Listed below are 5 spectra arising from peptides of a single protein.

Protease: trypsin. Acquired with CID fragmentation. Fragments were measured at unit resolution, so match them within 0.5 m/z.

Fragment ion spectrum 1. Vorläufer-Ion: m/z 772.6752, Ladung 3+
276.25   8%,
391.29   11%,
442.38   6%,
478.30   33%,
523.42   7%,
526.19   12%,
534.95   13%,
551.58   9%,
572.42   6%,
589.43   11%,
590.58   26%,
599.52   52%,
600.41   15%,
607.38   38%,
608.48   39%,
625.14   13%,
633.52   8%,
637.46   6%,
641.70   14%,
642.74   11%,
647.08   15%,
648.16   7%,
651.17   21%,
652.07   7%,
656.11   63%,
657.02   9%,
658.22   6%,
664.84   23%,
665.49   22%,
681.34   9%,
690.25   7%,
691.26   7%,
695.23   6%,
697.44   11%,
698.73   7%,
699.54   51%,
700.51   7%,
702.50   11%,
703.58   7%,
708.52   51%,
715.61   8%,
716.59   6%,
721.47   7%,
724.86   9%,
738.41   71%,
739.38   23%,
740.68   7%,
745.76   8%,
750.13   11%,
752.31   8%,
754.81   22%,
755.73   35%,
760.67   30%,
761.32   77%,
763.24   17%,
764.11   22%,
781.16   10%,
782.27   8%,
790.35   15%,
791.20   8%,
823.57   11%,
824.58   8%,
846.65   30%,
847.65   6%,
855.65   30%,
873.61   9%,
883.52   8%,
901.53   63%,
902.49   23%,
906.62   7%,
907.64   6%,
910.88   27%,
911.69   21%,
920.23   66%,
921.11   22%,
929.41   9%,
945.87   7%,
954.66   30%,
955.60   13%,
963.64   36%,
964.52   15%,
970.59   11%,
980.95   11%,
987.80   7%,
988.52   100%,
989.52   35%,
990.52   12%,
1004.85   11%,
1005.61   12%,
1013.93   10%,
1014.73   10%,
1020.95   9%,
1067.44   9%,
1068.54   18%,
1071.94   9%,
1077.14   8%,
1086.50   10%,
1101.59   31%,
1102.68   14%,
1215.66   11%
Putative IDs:
#1 GEEHDLTQGTFISYMESTDR (confident, 99%)
Marked peaks:
y_3+	391.29
y_4+	478.30
b_10++	534.95
y_9++	551.58
b_11-H2O++	599.52
y_5+	607.38
b_11++	608.48
y_10++	625.14
b_12-H2O++	656.11
b_12++	664.84
b_6+	681.34
b_13-H2O++	699.54
b_13++	708.52
y_6-NH3+	721.47
y_6+	738.41
y_6+ iso1	739.38
b_15-H2O++	846.65
b_15++	855.65
y_7-H2O+	883.52
y_7+	901.53
y_7+ iso1	902.49
b_16++	920.23
b_17-H2O++	954.66
b_17++	963.64
y_8+	988.52
y_8+ iso1	989.52
b_10+	1068.54
y_9+	1101.59
y_9+ iso1	1102.68
b_11+	1215.66

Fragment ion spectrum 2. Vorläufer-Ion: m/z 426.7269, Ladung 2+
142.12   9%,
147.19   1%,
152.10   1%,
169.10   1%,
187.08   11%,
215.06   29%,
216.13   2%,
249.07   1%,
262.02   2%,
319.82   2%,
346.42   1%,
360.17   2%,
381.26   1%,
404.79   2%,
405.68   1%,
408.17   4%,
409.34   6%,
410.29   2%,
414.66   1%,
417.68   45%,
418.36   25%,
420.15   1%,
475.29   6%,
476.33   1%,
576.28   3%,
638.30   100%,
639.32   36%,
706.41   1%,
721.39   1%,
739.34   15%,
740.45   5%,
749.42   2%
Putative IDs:
#1 ITYEQAK (confident, 99%)
Marked peaks:
a_2+	187.08
b_2+	215.06
y_5++	319.82
precursor-H2O++	417.68
y_4+	475.29
y_4+ iso1	476.33
y_5+	638.30
y_5+ iso1	639.32
y_6+	739.34
y_6+ iso1	740.45

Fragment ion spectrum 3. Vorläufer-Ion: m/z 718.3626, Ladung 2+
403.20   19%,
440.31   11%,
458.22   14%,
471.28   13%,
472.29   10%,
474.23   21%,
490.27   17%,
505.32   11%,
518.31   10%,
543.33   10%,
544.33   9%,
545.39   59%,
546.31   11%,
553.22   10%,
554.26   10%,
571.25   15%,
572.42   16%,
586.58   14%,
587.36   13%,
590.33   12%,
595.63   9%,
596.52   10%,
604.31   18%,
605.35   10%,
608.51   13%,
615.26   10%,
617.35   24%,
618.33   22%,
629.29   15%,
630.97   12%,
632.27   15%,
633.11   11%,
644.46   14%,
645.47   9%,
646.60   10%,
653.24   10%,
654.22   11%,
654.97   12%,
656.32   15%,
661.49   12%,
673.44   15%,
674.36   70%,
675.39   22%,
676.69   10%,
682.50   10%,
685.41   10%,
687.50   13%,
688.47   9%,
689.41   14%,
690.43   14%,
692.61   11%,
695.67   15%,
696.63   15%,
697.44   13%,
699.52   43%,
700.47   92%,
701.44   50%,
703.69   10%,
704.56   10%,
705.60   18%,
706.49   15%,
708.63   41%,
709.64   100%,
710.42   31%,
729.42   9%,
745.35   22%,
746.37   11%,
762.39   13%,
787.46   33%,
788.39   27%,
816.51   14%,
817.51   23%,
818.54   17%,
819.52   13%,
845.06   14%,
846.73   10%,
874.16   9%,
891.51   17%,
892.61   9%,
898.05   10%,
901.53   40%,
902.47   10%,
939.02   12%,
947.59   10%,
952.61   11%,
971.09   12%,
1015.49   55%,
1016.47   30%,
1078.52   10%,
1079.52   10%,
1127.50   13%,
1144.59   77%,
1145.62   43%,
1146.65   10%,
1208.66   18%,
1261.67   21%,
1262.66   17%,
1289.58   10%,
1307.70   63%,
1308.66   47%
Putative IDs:
#1 KYENNLEAALDR (confident, 99%)
Marked peaks:
b_3-H2O+ or y_3+	403.20
y_4+	474.23
b_4-NH3+	518.31
y_5+	545.39
y_5+ iso1	546.31
b_5-NH3+	632.27
y_6-H2O+	656.32
y_6+	674.36
y_6+ iso1	675.39
precursor-H2O++	709.64
b_6-NH3+	745.35
b_6-NH3+ iso1	746.37
b_6+	762.39
y_7+	787.46
b_7+	891.51
b_7+ iso1	892.61
y_8+	901.53
y_8+ iso1	902.47
y_9+	1015.49
y_9+ iso1	1016.47
y_10+	1144.59
y_10+ iso1	1145.62
b_11+	1261.67
b_11+ iso1	1262.66
y_11+	1307.70
y_11+ iso1	1308.66

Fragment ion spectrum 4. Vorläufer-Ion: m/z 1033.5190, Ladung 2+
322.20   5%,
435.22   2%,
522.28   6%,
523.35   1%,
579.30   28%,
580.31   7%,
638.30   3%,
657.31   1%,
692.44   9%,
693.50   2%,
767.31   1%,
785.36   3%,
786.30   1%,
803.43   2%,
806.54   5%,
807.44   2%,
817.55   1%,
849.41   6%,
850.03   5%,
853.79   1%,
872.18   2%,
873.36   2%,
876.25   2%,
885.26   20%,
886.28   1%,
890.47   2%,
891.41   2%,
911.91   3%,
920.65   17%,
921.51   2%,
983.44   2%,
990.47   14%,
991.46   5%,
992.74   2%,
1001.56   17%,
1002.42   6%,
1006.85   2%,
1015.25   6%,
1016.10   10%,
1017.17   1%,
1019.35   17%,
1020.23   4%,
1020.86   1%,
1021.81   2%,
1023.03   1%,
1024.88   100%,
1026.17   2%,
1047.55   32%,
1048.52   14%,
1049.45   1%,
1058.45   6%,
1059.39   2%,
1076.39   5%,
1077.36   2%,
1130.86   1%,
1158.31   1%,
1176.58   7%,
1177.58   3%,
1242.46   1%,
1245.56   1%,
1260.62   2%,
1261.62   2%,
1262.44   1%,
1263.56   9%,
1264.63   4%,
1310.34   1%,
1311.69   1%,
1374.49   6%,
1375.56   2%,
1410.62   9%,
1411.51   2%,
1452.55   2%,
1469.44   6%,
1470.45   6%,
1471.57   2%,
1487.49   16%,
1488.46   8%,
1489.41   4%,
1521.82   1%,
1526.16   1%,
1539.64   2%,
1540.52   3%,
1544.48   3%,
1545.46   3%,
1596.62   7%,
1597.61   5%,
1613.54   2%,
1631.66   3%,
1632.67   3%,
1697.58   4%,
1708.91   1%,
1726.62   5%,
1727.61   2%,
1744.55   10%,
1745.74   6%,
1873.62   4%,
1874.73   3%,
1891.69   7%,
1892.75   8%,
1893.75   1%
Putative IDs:
#1 LLAATGEM[Oxidation]SEGPSNIGSIFR (confident, 99%)
Marked peaks:
y_2+	322.20
y_3+	435.22
y_4+	522.28
y_4+ iso1	523.35
y_5+	579.30
y_5+ iso1	580.31
b_7-H2O+	638.30
y_6+	692.44
y_6+ iso1	693.50
b_8-H2O+	785.36
b_8-H2O+ iso1	786.30
b_8+	803.43
y_7+	806.54
y_7+ iso1	807.44
y_16++	849.41
b_9-H2O+	872.18
y_17++	885.26
b_9+	890.47
b_9+ iso1	891.41
y_18++	920.65
y_9+	990.47
b_10-H2O+	1001.56
b_10-H2O+ iso1	1002.42
b_10+	1019.35
b_10+ iso1	1020.23
precursor-H2O++	1024.88
y_10+	1047.55
y_10+ iso1	1048.52
b_11-H2O+	1058.45
b_11-H2O+ iso1	1059.39
b_11+	1076.39
b_11+ iso1	1077.36
y_11+	1176.58
y_11+ iso1	1177.58
b_13+	1260.62
b_13+ iso1	1261.62
y_12+	1263.56
y_12+ iso1	1264.63
b_14+	1374.49
b_14+ iso1	1375.56
y_13+	1410.62
y_13+ iso1	1411.51
b_15+	1487.49
b_15+ iso1	1488.46
y_14+	1539.64
b_16+	1544.48
b_16+ iso1	1545.46
y_15+	1596.62
y_15+ iso1	1597.61
b_17+	1631.66
b_17+ iso1	1632.67
y_16+	1697.58
b_18-H2O+	1726.62
b_18+	1744.55
b_18+ iso1	1745.74
b_19+	1891.69
b_19+ iso1	1892.75

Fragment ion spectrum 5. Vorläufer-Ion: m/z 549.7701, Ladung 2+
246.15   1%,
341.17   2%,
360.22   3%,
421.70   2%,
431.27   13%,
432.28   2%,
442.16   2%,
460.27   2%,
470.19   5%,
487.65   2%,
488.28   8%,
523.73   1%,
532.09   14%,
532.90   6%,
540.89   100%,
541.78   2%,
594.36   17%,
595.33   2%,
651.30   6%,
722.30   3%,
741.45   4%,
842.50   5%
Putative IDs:
#1 QQTFYANAR (confident, 99%)
Marked peaks:
y_2+	246.15
b_3-NH3+	341.17
y_3+	360.22
y_7++	421.70
y_4+	431.27
y_4+ iso1	432.28
b_4-NH3+	488.28
precursor-H2O++	540.89
y_5+	594.36
y_5+ iso1	595.33
b_5-NH3+	651.30
b_6-NH3+	722.30
y_6+	741.45
y_7+	842.50

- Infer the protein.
  Oligopeptidase F (SAMN02745229_00304, A0A1M5QH76, Butyrivibrio fibrisolvens).

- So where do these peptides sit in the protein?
  LLAATGEMSEGPSNIGSIFR (160-179), GEEHDLTQGTFISYMESTDR (193-212), QQTFYANAR (243-251), KYENNLEAALDR (252-263), ITYEQAK (318-324).

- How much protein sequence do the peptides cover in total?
  The protein has 599 residues and they cover 68 of them (11%).